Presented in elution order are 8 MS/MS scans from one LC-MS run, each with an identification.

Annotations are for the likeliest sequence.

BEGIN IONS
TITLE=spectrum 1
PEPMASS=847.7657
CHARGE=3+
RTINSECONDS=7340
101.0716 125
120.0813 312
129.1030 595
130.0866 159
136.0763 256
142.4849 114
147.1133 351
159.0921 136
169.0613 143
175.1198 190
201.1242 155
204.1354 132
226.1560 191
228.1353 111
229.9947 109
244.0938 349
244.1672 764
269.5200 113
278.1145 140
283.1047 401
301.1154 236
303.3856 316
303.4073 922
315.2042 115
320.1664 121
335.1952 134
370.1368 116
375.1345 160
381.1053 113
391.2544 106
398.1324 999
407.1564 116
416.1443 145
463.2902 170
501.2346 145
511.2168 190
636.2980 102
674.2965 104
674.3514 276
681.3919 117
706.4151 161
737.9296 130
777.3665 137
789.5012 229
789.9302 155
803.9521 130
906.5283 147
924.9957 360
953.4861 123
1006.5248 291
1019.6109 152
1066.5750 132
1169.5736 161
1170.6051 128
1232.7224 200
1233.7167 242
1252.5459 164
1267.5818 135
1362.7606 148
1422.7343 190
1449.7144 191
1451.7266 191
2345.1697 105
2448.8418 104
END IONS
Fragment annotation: 147.1133 (y1 +K) | 335.1952 (y3 +TS) | 463.2902 (y4 +K) | 706.4151 (y6 +KD) | 906.5283 (y8 +SL) | 1019.6109 (y9 +I) | 1232.7224 (y12 +GGV) | 681.3919 (y13 2+ +E) | 737.9296 (y14 2+ +I) | 924.9957 (y17 2+ +NEM) | 1006.5248 (y18 2+ +Y) | 301.1154 (b3 +EGN) | 416.1443 (b4 +D) | 129.1030 (y1-H2O) | 130.0866 (y1-NH3) | 159.0921 (y3-H2O 2+) | 169.0613 (b2-H2O) | 283.1047 (b3-H2O) | 398.1324 (b4-H2O) | 511.2168 (b5-H2O) | 244.0938 (int(EGG)) | 375.1345 (int(NEM)) | 407.1564 (int(YNE)) | 136.0763 (imm. Y) | 1233.7167 (y12 isotope)
First choice: EGNDLYNEMIEGGVISLKDKTSK selected as M+1 [very strong]
PTMs: none; Theoretical neutral mass: 2539.2476 Da; Residues the ladder does not order: E1-N3, N7-M9, G12-V14, S16-L17, K18-D19, T21-S22

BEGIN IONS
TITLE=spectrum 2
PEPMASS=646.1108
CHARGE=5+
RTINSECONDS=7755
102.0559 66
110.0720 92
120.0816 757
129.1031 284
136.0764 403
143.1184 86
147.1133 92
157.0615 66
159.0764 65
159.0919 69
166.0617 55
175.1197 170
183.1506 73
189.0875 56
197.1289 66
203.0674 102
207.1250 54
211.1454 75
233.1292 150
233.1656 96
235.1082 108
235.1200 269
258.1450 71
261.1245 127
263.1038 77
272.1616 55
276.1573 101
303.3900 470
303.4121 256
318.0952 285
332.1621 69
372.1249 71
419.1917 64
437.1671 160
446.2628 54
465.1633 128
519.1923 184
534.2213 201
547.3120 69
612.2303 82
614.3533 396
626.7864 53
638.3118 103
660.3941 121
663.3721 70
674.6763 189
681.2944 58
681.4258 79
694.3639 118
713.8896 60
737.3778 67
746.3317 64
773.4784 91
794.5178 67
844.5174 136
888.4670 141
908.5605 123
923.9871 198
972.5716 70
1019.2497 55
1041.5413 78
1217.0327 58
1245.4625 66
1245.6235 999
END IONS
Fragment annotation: 175.1197 (y1 +R) | 663.3721 (y11 2+) | 713.8896 (y12 2+ +T) | 888.4670 (y14 2+ +YW) | 923.9871 (y15 2+ +A) | 694.3639 (y17 3+ +PH) | 203.0674 (b2 +SD) | 318.0952 (b3 +D) | 465.1633 (b4 +F) | 612.2303 (b5 +F) | 437.1671 (a4) | 332.1621 (int(PYA)) | 419.1917 (int(PYAS)) | 534.2213 (int(PYASD)) | 110.0720 (imm. H) | 120.0816 (imm. F) | 136.0764 (imm. Y) | 159.0919 (imm. W)
First choice: SDDFFPYASDPHAYWTGYFTSRPTLKR selected as M+1 [strong]
PTMs: none; Theoretical neutral mass: 3224.4992 Da; Residues the ladder does not order: S1-D2, P6-D10, P11-H12, Y14-W15, G17-K26

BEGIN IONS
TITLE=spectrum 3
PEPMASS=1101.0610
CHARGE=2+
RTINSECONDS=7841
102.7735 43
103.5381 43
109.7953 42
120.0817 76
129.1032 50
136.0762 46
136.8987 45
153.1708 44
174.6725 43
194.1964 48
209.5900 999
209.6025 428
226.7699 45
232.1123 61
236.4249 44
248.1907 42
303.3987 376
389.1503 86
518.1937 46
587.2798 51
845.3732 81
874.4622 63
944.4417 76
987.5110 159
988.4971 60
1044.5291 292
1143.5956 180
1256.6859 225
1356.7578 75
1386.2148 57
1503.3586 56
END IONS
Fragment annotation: 987.5110 (y11) | 1044.5291 (y12 +G) | 1143.5956 (y13 +V) | 1256.6859 (y14 +I) | 389.1503 (b3 +C(cam)VE) | 518.1937 (b4 +E) | 845.3732 (b7 +VDL) | 944.4417 (b8 +V) | 232.1123 (a2)
First choice: C(cam)VEEVDLVIVGGGPAGMSAAIR selected as M+1 [strong]
PTMs: carbamidomethylation on C1; Theoretical neutral mass: 2199.1028 Da; Residues the ladder does not order: C1-E3, V5-L7, G12-R22

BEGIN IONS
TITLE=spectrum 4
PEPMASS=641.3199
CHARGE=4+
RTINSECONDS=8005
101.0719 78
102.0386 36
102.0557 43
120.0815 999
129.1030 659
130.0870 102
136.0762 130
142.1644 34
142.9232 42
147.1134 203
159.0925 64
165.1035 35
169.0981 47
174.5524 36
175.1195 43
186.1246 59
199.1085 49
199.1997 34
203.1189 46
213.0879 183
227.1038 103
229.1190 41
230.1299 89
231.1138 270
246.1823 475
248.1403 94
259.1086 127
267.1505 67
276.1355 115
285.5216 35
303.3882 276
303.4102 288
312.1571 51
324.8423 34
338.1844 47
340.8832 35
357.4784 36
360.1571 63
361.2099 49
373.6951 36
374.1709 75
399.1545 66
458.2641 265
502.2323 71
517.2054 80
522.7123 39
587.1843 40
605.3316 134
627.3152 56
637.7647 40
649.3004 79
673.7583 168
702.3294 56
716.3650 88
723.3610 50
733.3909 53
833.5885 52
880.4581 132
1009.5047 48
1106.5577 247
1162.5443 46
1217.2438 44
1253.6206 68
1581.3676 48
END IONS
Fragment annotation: 147.1134 (y1 +K) | 246.1823 (y2 +V) | 361.2099 (y3 +D) | 458.2641 (y4 +P) | 605.3316 (y5 +F) | 733.3909 (y6 +Q) | 880.4581 (y7 +F) | 1009.5047 (y8 +E) | 1106.5577 (y9 +P) | 1253.6206 (y10 +F) | 627.3152 (y10 2+) | 276.1355 (b2 +QF) | 129.1030 (y1-H2O) | 130.0870 (y1-NH3) | 716.3650 (y6-NH3) | 259.1086 (b2-NH3) | 517.2054 (b5-H2O) | 702.3294 (b7-H2O) | 101.0719 (a1) | 248.1403 (a2) | 186.1246 (int(GK)) | 199.1085 (int(PE-CO)) | 213.0879 (int(PD)) | 227.1038 (int(PE)) | 312.1571 (int(PDV)) | 360.1571 (int(FPD)) | 374.1709 (int(FPE)) | 502.2323 (int(PEFQ)) | 649.3004 (int(PEFQF)) | 102.0557 (imm. E) | 120.0815 (imm. F)
First choice: QFGSDGKTDMLKFPEFQFPDVK selected as M+1 [very strong]
PTMs: none; Theoretical neutral mass: 2560.2308 Da; Residues the ladder does not order: Q1-F2, G3-K12

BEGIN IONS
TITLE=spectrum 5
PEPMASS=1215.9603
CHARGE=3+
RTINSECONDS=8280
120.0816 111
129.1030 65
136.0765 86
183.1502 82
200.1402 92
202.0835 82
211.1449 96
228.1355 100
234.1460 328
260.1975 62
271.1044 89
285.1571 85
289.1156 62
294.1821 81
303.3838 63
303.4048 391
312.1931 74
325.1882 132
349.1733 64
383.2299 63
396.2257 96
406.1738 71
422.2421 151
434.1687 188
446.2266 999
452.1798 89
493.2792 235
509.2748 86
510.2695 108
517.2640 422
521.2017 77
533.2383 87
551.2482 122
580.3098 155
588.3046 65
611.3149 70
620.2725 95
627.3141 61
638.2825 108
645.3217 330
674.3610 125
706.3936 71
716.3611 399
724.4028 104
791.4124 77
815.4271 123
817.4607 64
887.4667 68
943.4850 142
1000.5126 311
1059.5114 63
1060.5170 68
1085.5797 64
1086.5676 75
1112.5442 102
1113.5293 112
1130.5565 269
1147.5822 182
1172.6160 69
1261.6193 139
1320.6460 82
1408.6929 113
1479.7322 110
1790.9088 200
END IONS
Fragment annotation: 234.1460 (y2 +SK) | 349.1733 (y3 +D) | 446.2266 (y4 +P) | 517.2640 (y5 +A) | 588.3046 (y6 +A) | 645.3217 (y7 +G) | 716.3611 (y8 +A) | 815.4271 (y9 +V) | 943.4850 (y11 +GA) | 1000.5126 (y12 +G) | 1147.5822 (y13 +F) | 1261.6193 (y14 +N) | 1408.6929 (y15 +F) | 1479.7322 (y16 +A) | 1790.9088 (y19 +PLT) | 202.0835 (b2 +SN) | 289.1156 (b3 +S) | 452.1798 (b4 +Y) | 551.2482 (b5 +V) | 638.2825 (b6 +S) | 1059.5114 (b10) | 1130.5565 (b11 +A) | 129.1030 (y1-H2O) | 627.3141 (y7-H2O) | 1086.5676 (y23-H2O 2+) | 271.1044 (b3-H2O) | 434.1687 (b4-H2O) | 533.2383 (b5-H2O) | 620.2725 (b6-H2O) | 1112.5442 (b11-H2O) | 1113.5293 (b11-NH3) | 183.1502 (int(LP-CO)) | 200.1402 (int(NL-CO)) | 211.1449 (int(LP)) | 228.1355 (int(NL)) | 285.1571 (int(GGAV)) | 294.1821 (int(TLP-H2O)) | 312.1931 (int(TLP)) | 325.1882 (int(PNL)) | 383.2299 (int(PLTA)) | 396.2257 (int(PNLA)) | 422.2421 (int(PPNL)) | 493.2792 (int(PPNLA)) | 510.2695 (int(PVQAN)) | 611.3149 (int(PVQANT)) | 120.0816 (imm. F) | 136.0765 (imm. Y) | 1060.5170 (b10 isotope)
First choice: SNSYVSPPNLAPVQANTLPLTAFNFGGAVAGAAPDSK selected as M+2 [strong]
PTMs: none; Theoretical neutral mass: 3642.8318 Da; Residues the ladder does not order: S1-N2, P7-L10, P12-L18, P19-T21, G27-A28, S36-K37

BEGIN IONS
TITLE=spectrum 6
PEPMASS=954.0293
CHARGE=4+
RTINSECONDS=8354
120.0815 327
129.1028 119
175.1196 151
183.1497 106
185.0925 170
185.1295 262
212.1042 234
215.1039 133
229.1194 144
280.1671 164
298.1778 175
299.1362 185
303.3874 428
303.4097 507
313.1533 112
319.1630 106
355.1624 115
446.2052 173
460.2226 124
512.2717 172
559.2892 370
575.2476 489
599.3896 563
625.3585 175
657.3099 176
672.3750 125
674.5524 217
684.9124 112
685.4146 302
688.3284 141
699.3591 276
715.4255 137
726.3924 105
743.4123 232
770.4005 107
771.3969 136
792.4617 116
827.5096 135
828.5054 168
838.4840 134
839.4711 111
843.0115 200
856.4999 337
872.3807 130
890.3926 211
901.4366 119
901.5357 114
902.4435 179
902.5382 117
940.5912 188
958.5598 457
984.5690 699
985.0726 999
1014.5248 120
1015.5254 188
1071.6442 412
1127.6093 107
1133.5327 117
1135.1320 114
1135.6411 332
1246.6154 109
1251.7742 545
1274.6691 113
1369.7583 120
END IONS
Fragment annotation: 175.1196 (y1 +R) | 599.3896 (y5) | 827.5096 (y7 +LD) | 940.5912 (y8 +I) | 1251.7742 (y11 +PTI) | 843.0115 (y15 2+) | 984.5690 (y18 2+ +PAD) | 1135.1320 (y21 2+ +SDV) | 185.1295 (b2 +LA) | 743.4123 (b7) | 856.4999 (b8 +I) | 726.3924 (b7-NH3) | 838.4840 (b8-H2O) | 839.4711 (b8-NH3) | 828.5054 (a8) | 299.1362 (int(PNS)) | 313.1533 (int(PTN)) | 355.1624 (int(PADA)) | 446.2052 (int(PNSF)) | 460.2226 (int(PTNF)) | 559.2892 (int(PNSFI)) | 575.2476 (int(PTNFD)) | 688.3284 (int(PTNFDI)) | 120.0815 (imm. F) | 985.0726 (y18 2+ isotope) | 1135.6411 (y21 2+ isotope)
First choice: LALPNSFIPTNFDISDVPADAPKHPTIILDTPILR selected as M+1 [strong]
PTMs: none; Theoretical neutral mass: 3811.0560 Da; Residues the ladder does not order: L1-A2, L3-F7, P9-I14, S15-V17, P18-D20, A21-H24, P25-I27, L29-D30, T31-L34

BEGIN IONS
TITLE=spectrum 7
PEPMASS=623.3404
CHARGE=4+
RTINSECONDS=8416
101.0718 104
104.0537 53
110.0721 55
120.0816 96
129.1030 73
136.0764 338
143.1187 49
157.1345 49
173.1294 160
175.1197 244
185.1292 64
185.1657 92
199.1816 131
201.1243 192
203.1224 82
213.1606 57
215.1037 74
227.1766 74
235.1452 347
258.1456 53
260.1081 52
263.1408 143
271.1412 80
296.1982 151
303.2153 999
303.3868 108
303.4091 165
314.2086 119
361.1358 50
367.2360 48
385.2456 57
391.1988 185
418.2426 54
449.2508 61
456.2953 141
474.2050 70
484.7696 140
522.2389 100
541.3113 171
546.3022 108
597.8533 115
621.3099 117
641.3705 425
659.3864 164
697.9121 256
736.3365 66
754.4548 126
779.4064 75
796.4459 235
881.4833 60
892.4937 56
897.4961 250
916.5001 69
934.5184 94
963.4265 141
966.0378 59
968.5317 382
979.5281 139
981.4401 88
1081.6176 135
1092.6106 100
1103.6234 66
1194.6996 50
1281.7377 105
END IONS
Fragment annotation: 175.1197 (y1 +R) | 303.2153 (y2 +K) | 418.2426 (y3 +D) | 546.3022 (y4 +Q) | 659.3864 (y5 +L) | 796.4459 (y6 +H) | 897.4961 (y7 +T) | 449.2508 (y7 2+) | 968.5317 (y8 +A) | 484.7696 (y8 2+) | 1081.6176 (y9 +I) | 541.3113 (y9 2+) | 1194.6996 (y10 +L) | 597.8533 (y10 2+) | 1281.7377 (y11 +S) | 641.3705 (y11 2+) | 697.9121 (y12 2+ +I) | 754.4548 (y13 2+ +I) | 934.5184 (y17 2+) | 263.1408 (b2 +YV) | 391.1988 (b3 +Q) | 522.2389 (b4 +M) | 621.3099 (b5 +V) | 736.3365 (b6 +D) | 981.4401 (b9 +SSA) | 963.4265 (b9-H2O) | 235.1452 (a2) | 157.1345 (int(AI-CO)) | 173.1294 (int(IS-CO)) | 185.1292 (int(AI)) | 199.1816 (int(II-CO)) | 201.1243 (int(IS)) | 215.1037 (int(VD)) | 227.1766 (int(II)) | 260.1081 (int(QM)) | 296.1982 (int(IIS-H2O)) | 314.2086 (int(IIS)) | 361.1358 (int(DSSA)) | 385.2456 (int(SAII)) | 474.2050 (int(QMVD)) | 101.0718 (imm. Q) | 104.0537 (imm. M) | 110.0721 (imm. H) | 136.0764 (imm. Y)
First choice: YVQMVDSSAIISLIATHLQDKR selected as M+2 [very strong]
PTMs: none; Theoretical neutral mass: 2487.3155 Da; Residues the ladder does not order: Y1-V2, S7-A9

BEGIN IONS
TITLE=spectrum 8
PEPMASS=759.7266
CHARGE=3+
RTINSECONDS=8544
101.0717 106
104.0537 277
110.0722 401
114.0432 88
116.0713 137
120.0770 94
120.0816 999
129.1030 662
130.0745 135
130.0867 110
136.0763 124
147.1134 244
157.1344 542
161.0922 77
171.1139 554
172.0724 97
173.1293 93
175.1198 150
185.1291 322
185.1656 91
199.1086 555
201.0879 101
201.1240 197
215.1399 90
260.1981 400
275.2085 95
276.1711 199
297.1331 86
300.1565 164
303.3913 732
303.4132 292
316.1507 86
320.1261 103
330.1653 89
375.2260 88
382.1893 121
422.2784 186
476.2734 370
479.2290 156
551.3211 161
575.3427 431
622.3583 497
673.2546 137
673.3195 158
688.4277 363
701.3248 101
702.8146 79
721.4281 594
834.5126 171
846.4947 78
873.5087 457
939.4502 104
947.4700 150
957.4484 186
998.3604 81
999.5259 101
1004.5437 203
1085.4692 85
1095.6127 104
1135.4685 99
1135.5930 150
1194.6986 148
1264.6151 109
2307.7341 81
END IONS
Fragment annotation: 147.1134 (y1 +K) | 260.1981 (y2 +L) | 375.2260 (y3 +D) | 476.2734 (y4 +T) | 575.3427 (y5 +V) | 688.4277 (y6 +L) | 873.5087 (y8 +NA) | 1004.5437 (y9 +M) | 1135.5930 (y10 +M) | 947.4700 (y16 2+) | 185.1291 (b2 +LA) | 129.1030 (y1-H2O) | 130.0867 (y1-NH3) | 157.1344 (a2) | 316.1507 (int(VTD)) | 330.1653 (int(TDL)) | 382.1893 (int(PFH)) | 104.0537 (imm. M) | 110.0722 (imm. H) | 120.0816 (imm. F)
First choice: LAPTPFHTFEMMNALVTDLK selected as M+1 [very strong]
PTMs: none; Theoretical neutral mass: 2275.1381 Da; Residues the ladder does not order: L1-A2, P3-T4, P5-E10, N13-A14

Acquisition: The sample originates from Drosophila melanogaster. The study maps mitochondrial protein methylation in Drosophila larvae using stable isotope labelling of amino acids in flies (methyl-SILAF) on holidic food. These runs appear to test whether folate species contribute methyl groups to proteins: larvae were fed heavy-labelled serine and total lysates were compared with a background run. The proteins underwent trypsin digestion. Fragmentation method: HCD.